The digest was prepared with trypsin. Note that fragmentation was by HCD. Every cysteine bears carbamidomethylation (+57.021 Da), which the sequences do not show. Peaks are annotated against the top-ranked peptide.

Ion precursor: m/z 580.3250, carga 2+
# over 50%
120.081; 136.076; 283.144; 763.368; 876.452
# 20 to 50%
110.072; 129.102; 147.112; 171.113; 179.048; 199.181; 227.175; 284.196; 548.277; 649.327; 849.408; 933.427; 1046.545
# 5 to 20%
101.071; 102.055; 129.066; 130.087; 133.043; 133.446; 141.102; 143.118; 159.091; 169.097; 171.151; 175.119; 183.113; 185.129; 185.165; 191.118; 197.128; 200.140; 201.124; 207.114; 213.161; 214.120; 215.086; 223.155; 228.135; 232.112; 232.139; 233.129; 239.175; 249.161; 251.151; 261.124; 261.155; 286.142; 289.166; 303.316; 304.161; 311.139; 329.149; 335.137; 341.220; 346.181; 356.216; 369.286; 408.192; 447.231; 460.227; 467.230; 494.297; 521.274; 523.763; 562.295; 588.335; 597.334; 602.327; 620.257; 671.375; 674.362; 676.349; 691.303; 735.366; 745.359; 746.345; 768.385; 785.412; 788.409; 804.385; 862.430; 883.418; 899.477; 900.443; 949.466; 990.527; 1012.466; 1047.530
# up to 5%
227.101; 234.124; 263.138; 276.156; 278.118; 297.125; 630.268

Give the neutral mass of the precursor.
1158.635 Da [(m/z − 1.00728) × 2].

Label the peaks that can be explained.
175.119 -> y1 +R | 447.231 -> y4 +GSQ | 548.277 -> y5 +T | 649.327 -> y6 +T | 763.368 -> y7 +N | 876.452 -> y8 +L | 171.113 -> b2 +LG | 284.196 -> b3 +L | 745.359 -> y7-H2O | 746.345 -> y7-NH3 | 494.297 -> b5-NH3 | 143.118 -> a2 | 341.220 -> int LLN | 101.071 -> imm. Q

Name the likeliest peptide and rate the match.
LGLLNTTGSQR
Estimated confidence: 0.99

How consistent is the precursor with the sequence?
The m/z should be 580.3251 in theory, so the error is -0.2 ppm.

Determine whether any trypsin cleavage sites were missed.
None were missed.